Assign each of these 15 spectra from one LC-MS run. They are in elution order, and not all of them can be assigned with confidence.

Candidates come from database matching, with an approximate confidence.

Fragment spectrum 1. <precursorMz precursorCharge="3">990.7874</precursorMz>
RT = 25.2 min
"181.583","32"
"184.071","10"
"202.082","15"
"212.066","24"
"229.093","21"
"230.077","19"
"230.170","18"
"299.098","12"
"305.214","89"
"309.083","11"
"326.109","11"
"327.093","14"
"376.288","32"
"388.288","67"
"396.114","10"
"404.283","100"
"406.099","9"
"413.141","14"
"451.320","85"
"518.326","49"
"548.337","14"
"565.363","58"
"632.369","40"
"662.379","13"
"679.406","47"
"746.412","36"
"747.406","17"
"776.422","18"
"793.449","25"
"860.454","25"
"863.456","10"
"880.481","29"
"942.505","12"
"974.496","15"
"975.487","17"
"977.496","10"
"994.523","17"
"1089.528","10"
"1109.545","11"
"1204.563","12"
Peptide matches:
1. [TMTpro]-VNNNNNN[Deamidated]DNSNNNNDNSNNNK[TMTpro], low
2. [TMTpro]-VNNNNN[Deamidated]NDNSNNNNDNSNNNK[TMTpro], very low
Ions assigned under the best match:
184.071  int(NS-H2O)
202.082  int(NS)
229.093  int(NN)
230.077  int(NN[Deamidated])
305.214  intact tag
376.288  a1
404.283  b1
451.320  y1
518.326  b2
548.337  y2-NH3
565.363  y2
632.369  b3
662.379  y3-NH3
679.406  y3
746.412  b4
776.422  y4-NH3
793.449  y4
860.454  b5
863.456  y5-NH3
880.481  y5
974.496  b6
977.496  y6-NH3
994.523  y6
1089.528  b7
1109.545  y7
1204.563  b8

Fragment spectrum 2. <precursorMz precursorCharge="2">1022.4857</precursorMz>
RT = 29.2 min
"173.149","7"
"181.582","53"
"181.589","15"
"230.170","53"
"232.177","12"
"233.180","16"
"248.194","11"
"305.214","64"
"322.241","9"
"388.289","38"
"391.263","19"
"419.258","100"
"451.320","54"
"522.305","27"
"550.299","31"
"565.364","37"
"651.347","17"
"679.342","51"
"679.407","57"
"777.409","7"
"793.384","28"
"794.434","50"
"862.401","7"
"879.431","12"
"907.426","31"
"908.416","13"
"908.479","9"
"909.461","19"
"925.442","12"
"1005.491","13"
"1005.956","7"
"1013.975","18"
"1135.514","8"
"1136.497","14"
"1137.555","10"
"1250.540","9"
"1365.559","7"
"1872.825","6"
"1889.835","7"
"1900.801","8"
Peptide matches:
1. [TMTpro]-NMENNNNN[Deamidated]DNNK[TMTpro], medium
2. [TMTpro]-NMENNN[Deamidated]NNDNNK[TMTpro], very low
3. [TMTpro]-NMENNNN[Deamidated]NDNNK[TMTpro], very low
Ions assigned under the best match:
305.214  intact tag
391.263  a1
419.258  b1
451.320  y1
522.305  a2
550.299  b2
565.364  y2
651.347  a3
679.342  b3
679.407  y3
777.409  y4-NH3
793.384  b4
794.434  y4
879.431  a5
907.426  b5
909.461  y5
1005.491  y6-H2O
1013.975  p-NH3^2
1135.514  b7
1137.555  y7
1250.540  b8
1365.559  b9

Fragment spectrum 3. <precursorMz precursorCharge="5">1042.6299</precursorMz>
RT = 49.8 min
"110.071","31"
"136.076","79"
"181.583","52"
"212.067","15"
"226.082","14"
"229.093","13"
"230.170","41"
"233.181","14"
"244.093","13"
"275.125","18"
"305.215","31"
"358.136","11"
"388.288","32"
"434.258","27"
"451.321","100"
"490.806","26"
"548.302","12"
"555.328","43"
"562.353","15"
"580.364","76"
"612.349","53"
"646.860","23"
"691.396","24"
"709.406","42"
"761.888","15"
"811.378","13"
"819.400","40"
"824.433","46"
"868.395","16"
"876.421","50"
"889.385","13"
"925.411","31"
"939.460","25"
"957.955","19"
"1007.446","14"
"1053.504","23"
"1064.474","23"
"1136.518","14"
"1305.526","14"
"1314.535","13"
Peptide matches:
1. [TMTpro]-ENK[TMTpro]ENS[Phospho]DDDNYNNEIYS[Phospho]DNDHHHNDDNQNDDEEK[TMTpro] picked at isotope +2, fairly high
2. [TMTpro]-ENK[TMTpro]ENS[Phospho]DDDNYNNEIY[Phospho]SDNDHHHNDDNQNDDEEK[TMTpro] picked at isotope +2, very low
Ions assigned under the best match:
110.071  immonium H
136.076  immonium Y
226.082  int(EN-H2O)
229.093  int(NN)
244.093  int(EN)
275.125  int(HH)
305.215  intact tag
358.136  int(NNE)
434.258  b1
451.321  y1
490.806  b3^2
548.302  b2
555.328  b4^2
562.353  y2-H2O
580.364  y2
612.349  b5^2
646.860  b6-H3PO4^2
691.396  y3-H2O
709.406  y3
761.888  b8-H3PO4^2
819.400  b9-H3PO4^2
824.433  y4
868.395  b9^2
876.421  b10-H3PO4^2
925.411  b10^2
939.460  y5
957.955  b11-H3PO4^2
1053.504  y6
1136.518  b14-H3PO4^2

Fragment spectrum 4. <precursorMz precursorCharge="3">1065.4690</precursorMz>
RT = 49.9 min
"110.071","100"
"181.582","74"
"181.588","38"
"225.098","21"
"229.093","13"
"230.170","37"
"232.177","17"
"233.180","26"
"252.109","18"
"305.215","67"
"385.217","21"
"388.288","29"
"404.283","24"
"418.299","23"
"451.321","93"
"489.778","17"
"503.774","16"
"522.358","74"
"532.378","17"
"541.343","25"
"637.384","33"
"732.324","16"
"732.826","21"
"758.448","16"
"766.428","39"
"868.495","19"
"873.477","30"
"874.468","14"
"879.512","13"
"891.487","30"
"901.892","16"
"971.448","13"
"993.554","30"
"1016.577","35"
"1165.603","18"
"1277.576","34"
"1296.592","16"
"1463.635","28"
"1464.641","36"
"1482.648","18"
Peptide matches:
1. [TMTpro]-IRS[Phospho]DDEC[Carbamidomethyl]DADSHNEGDNIEDAK[TMTpro] picked at isotope +1, high
Ions assigned:
110.071  immonium H
225.098  int(SH)
252.109  int(HN)
305.215  intact tag
418.299  b1
451.321  y1
522.358  y2
637.384  y3
732.324  b10-H3PO4^2
732.826  b10-H3PO4^2 iso1
758.448  b4-H3PO4
766.428  y4
873.477  b5-H3PO4
879.512  y5
971.448  b5
993.554  y6
1165.603  y8
1277.576  b8-H3PO4
1463.635  b10-H3PO4
1464.641  b10-H3PO4 iso1

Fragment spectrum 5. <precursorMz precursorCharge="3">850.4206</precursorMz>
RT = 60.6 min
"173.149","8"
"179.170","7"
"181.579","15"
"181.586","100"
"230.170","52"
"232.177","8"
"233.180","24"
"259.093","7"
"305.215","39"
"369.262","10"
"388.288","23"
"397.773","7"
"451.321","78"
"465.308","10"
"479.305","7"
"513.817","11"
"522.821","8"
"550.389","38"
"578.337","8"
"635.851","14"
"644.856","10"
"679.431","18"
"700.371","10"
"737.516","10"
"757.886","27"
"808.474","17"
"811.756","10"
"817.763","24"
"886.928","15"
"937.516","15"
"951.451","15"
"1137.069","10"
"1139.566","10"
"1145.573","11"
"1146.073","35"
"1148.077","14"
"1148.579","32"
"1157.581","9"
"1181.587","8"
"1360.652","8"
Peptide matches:
1. [TMTpro]-K[TMTpro]GYS[Phospho]EDEDEEEVK[TMTpro], high
Ions assigned:
259.093  int(EE)
305.215  intact tag
369.262  b1^2
397.773  b2^2
451.321  y1
479.305  b3^2
513.817  b4-H3PO4^2
550.389  y2
578.337  b5-H3PO4^2
635.851  b6-H3PO4^2
679.431  y3
700.371  b7-H3PO4^2
737.516  b1
757.886  b8-H3PO4^2
808.474  y4
817.763  p-H3PO4^3
886.928  b10-H3PO4^2
937.516  y5
951.451  b11-H3PO4^2
1181.587  y7

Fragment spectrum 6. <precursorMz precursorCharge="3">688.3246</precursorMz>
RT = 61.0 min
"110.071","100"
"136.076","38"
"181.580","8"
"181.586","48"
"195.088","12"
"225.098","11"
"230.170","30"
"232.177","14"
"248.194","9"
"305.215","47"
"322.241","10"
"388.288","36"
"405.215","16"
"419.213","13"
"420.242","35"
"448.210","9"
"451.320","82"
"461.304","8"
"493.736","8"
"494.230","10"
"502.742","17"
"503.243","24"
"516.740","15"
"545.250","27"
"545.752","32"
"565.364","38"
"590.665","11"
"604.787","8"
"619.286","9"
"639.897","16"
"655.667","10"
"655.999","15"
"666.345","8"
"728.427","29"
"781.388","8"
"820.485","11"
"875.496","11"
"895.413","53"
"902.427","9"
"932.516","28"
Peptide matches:
1. [TMTpro]-DYT[Phospho]NDHGFYNK[TMTpro] picked at isotope +1, fairly high
Ions assigned:
110.071  immonium H
136.076  immonium Y
195.088  int(HG)
305.215  intact tag
420.242  b1
451.320  y1
516.740  b6-H3PO4^2
545.250  b7-H3PO4^2
545.752  b7-H3PO4^2 iso1
565.364  y2
666.345  b3-H3PO4
728.427  y3
875.496  y4
895.413  b5-H3PO4
932.516  y5

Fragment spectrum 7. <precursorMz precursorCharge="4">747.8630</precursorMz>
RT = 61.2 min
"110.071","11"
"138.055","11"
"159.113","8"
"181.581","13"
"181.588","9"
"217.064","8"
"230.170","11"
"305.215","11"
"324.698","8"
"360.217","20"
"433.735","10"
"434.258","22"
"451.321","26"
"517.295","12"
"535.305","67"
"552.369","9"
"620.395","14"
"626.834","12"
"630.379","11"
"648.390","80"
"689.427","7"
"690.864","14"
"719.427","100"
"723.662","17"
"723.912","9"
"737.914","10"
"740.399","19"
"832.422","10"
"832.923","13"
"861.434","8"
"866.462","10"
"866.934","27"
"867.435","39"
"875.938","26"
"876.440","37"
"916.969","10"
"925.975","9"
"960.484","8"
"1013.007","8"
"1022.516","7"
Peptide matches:
1. [TMTpro]-ETIAM[Oxidation]SSVSS[Phospho]DVQYERDHTK[TMTpro] picked at isotope +1, fairly high
2. [TMTpro]-ETIAM[Oxidation]SSVS[Phospho]SDVQYERDHTK[TMTpro] picked at isotope +1, very low
Ions assigned under the best match:
110.071  immonium H
305.215  intact tag
434.258  b1
451.321  y1
517.295  b2-H2O
535.305  b2
552.369  y2
620.395  a3
626.834  y7^2
630.379  b3-H2O
648.390  b3
689.427  y3
690.864  y8^2
719.427  b4
740.399  y9^2
832.422  y11-H3PO4^2
832.923  y11-H3PO4^2 iso1
866.462  b5
875.938  y12-H3PO4^2
876.440  y12-H3PO4^2 iso1
1022.516  b7-H2O

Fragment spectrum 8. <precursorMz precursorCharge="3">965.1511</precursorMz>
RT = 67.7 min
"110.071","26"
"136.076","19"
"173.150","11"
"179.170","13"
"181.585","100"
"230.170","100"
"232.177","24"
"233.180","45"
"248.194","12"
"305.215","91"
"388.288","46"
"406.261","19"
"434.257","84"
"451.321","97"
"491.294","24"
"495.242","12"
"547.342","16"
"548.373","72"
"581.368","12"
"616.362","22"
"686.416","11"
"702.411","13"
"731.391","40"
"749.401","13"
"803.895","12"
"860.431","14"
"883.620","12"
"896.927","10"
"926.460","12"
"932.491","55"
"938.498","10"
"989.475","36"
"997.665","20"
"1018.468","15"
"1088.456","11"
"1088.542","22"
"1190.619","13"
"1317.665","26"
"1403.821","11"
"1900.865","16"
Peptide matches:
1. [TMTpro]-ELS[Phospho]DEEVSSENEYNK[TMTpro]K[TMTpro] picked at isotope +1, high
Ions assigned:
136.076  immonium Y
305.215  intact tag
406.261  a1
434.257  b1
451.321  y1
547.342  b2
616.362  b3-H3PO4
702.411  y6^2
731.391  b4-H3PO4
860.431  b5-H3PO4
883.620  y2
989.475  b6-H3PO4
997.665  y3
1088.542  b7-H3PO4
1403.821  y6

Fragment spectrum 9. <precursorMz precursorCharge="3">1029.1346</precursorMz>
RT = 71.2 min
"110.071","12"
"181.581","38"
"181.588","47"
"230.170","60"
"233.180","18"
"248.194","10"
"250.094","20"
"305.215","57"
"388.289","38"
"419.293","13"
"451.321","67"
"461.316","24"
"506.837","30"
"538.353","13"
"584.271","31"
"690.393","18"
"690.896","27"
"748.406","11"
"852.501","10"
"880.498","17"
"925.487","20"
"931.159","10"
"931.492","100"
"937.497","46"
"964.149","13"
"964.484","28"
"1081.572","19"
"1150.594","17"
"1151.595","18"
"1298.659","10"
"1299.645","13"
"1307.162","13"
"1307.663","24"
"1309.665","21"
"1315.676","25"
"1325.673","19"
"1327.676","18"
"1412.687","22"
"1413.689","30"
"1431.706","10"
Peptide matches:
1. [TMTpro]-RNSFASNS[Phospho]FDS[Phospho]S[Phospho]NDEK[TMTpro]K[TMTpro], low
Ions assigned:
305.215  intact tag
451.321  y1
461.316  b1
506.837  y3^2
852.501  a5
880.498  b5
1081.572  b7
1150.594  b8-H3PO4
1151.595  b8-H3PO4 iso1
1412.687  b10-H3PO4
1413.689  b10-H3PO4 iso1

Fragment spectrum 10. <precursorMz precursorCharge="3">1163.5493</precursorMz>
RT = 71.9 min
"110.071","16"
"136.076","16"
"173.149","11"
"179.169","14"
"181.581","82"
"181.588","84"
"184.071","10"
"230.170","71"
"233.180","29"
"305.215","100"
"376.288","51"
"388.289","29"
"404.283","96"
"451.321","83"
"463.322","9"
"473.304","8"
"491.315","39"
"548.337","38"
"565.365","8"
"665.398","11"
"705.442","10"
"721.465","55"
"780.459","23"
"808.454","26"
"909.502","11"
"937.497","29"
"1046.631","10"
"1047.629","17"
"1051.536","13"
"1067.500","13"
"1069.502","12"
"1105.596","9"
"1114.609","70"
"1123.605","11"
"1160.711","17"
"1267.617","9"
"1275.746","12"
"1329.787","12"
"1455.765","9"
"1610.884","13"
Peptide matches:
1. [TMTpro]-VSGPYENSENS[Phospho]NVTS[Phospho]ESEETK[TMTpro]K[TMTpro] picked at isotope +1, very low
2. [TMTpro]-VSGPYENSENS[Phospho]NVT[Phospho]SESEETK[TMTpro]K[TMTpro] picked at isotope +1, very low
3. [TMTpro]-VSGPYENSENSNVT[Phospho]S[Phospho]ESEETK[TMTpro]K[TMTpro] picked at isotope +1, very low
Ions assigned under the best match:
136.076  immonium Y
305.215  intact tag
376.288  a1
404.283  b1
451.321  y1
463.322  a2
473.304  b2-H2O
491.315  b2
548.337  b3
665.398  y6^2
780.459  a5
808.454  b5
909.502  a6
937.497  b6
1051.536  b7
1267.617  b9
1329.787  y6

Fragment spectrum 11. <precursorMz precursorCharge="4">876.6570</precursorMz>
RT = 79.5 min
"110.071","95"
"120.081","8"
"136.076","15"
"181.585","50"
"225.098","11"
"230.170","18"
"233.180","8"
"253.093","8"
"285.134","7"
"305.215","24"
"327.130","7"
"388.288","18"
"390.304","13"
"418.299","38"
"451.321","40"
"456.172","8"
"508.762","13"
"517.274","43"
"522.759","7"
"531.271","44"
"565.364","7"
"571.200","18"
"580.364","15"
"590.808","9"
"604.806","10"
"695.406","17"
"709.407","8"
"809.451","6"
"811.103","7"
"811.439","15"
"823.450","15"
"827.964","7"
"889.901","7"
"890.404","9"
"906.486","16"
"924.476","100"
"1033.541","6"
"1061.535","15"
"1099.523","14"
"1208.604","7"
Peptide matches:
1. [TMTpro]-IYNNDHFPNDEDIQIDHNT[Phospho]NEEK[TMTpro] picked at isotope +1, fairly high
2. [TMTpro]-IYNNDHFPNDEDIQIDHN[Deamidated]T[Phospho]NEEK[TMTpro], very low
Ions assigned under the best match:
110.071  immonium H
120.081  immonium F
136.076  immonium Y
225.098  int(DH-CO)
253.093  int(DH)
285.134  int(HF)
305.215  intact tag
327.130  int(PND)
390.304  a1
418.299  b1
451.321  y1
456.172  int(PNDE)
522.759  b6-NH3^2
531.271  b6^2
571.200  int(PNDED)
580.364  y2
604.806  b7^2
695.406  b3
709.407  y3
809.451  b4
823.450  y4
889.901  b12^2
890.404  b12^2 iso1
906.486  y5-H3PO4
924.476  b5
1033.541  a6
1061.535  b6
1208.604  b7

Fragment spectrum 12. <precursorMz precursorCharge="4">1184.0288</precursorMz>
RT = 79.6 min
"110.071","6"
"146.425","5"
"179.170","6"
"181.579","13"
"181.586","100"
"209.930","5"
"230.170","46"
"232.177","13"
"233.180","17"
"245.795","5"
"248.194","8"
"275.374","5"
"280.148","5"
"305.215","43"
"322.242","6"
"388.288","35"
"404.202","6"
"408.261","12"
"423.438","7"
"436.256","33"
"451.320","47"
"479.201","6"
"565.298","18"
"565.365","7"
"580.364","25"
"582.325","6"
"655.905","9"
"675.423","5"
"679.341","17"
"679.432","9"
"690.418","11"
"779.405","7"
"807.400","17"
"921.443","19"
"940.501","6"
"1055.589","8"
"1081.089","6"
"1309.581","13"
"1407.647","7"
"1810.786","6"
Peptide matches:
1. [TMTpro]-MENQNTGNDVNS[Phospho]GNS[Phospho]ENAEK[TMTpro]S[Phospho]EQS[Phospho]EK[TMTpro]VEK[TMTpro], low
2. [TMTpro]-MENQNT[Phospho]GNDVNS[Phospho]GNS[Phospho]ENAEK[TMTpro]SEQS[Phospho]EK[TMTpro]VEK[TMTpro], very low
3. [TMTpro]-MENQNT[Phospho]GNDVNS[Phospho]GNSENAEK[TMTpro]S[Phospho]EQS[Phospho]EK[TMTpro]VEK[TMTpro], very low
4. [TMTpro]-MENQNT[Phospho]GNDVNSGNS[Phospho]ENAEK[TMTpro]S[Phospho]EQS[Phospho]EK[TMTpro]VEK[TMTpro], very low
Ions assigned under the best match:
305.215  intact tag
408.261  a1
436.256  b1
451.320  y1
565.298  b2
580.364  y2
679.341  b3
679.432  y3
779.405  a4
807.400  b4
921.443  b5
1309.581  y25^3
1407.647  b10

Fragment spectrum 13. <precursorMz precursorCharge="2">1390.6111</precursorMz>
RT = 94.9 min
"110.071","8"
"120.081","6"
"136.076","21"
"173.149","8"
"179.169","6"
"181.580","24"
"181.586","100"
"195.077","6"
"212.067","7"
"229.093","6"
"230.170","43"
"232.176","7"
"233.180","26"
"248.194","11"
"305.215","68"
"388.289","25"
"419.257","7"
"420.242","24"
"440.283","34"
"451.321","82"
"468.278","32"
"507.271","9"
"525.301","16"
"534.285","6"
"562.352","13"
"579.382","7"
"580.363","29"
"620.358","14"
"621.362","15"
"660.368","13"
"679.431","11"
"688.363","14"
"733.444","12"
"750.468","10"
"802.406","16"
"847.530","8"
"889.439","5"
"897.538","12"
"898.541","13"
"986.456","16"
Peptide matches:
1. [TMTpro]-YGYNSDYM[Oxidation]NDS[Phospho]GDFAVEK[TMTpro] picked at isotope +1, low
2. [TMTpro]-YGYNSDY[Phospho]M[Oxidation]NDSGDFAVEK[TMTpro] picked at isotope +1, very low
3. [TMTpro]-YGYNS[Phospho]DYM[Oxidation]NDSGDFAVEK[TMTpro] picked at isotope +1, very low
Ions assigned under the best match:
120.081  immonium F
136.076  immonium Y
305.215  intact tag
440.283  a1
451.321  y1
468.278  b1
525.301  b2
562.352  y2-H2O
580.363  y2
660.368  a3
679.431  y3
688.363  b3
733.444  y4-NH3
750.468  y4
802.406  b4
889.439  b5
897.538  y5
898.541  y5 iso1
986.456  b6-H2O

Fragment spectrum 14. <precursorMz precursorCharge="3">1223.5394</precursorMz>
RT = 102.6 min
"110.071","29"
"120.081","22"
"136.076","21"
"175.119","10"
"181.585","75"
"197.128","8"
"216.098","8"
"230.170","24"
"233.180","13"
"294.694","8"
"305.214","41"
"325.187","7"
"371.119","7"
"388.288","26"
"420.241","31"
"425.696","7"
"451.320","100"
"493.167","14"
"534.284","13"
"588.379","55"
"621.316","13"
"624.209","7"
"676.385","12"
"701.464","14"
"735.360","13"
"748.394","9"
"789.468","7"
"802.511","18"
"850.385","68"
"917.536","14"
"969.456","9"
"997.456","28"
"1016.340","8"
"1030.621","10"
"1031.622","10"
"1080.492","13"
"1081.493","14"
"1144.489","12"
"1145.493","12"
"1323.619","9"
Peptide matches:
1. [TMTpro]-DNSNDFM[Oxidation]LEGS[Phospho]DEDDTC[Carbamidomethyl]YELDTLHK[TMTpro] picked at isotope +1, low
2. [TMTpro]-DNSNDFM[Oxidation]LEGSDEDDT[Phospho]C[Carbamidomethyl]YELDTLHK[TMTpro] picked at isotope +1, very low
3. [TMTpro]-DNSNDFM[Oxidation]LEGSDEDDTC[Carbamidomethyl]Y[Phospho]ELDTLHK[TMTpro] picked at isotope +1, very low
Ions assigned under the best match:
110.071  immonium H
120.081  immonium F
136.076  immonium Y
294.694  y2^2
305.214  intact tag
420.241  b1
451.320  y1
534.284  b2
588.379  y2
621.316  b3
701.464  y3
735.360  b4
802.511  y4
850.385  b5
917.536  y5
969.456  a6
997.456  b6
1030.621  y6
1031.622  y6 iso1
1080.492  b7-CH4SO
1081.493  b7-CH4SO iso1
1144.489  b7
1145.493  b7 iso1

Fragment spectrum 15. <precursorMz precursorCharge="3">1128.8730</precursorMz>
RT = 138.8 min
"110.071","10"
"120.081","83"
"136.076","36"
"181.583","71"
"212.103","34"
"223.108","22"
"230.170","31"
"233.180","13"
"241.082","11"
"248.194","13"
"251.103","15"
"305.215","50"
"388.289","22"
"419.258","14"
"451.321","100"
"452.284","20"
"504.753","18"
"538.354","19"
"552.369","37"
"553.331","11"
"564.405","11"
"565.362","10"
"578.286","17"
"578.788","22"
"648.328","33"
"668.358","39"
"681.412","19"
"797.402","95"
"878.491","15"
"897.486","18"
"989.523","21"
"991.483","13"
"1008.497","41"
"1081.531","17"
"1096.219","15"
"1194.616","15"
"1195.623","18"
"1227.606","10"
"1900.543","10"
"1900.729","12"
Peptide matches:
1. [TMTpro]-FTDEPNFASAISYEDVLS[Phospho]DSEETK[TMTpro] picked at isotope +2, fairly high
Ions assigned:
120.081  immonium F
136.076  immonium Y
212.103  int(PN)
223.108  int(SY-CO)
251.103  int(SY)
305.215  intact tag
451.321  y1
452.284  b1
552.369  y2
553.331  b2
668.358  b3
681.412  y3
797.402  b4
897.486  y5
1008.497  b6
1081.531  y7-H3PO4
1194.616  y8-H3PO4
1195.623  y8-H3PO4 iso1

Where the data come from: Sample origin: Plasmodium falciparum 3D7. The sample: strain: 3D7; material: schizonts; treatment: compound 2 for 2 h then washout for 15 min; extract: phosphopeptides (SMOAC TiO2 and Fe-NTA), high pH reversed-phase fraction; tmt mix: PKG-GFP control, pkg T695A and pkg T695E lines (rapamycin treated), 3 biological x 2 technical replicates; fraction: 4. Proteolysis was carried out with trypsin. MS2 spectra: HCD, acquired on Orbitrap Eclipse.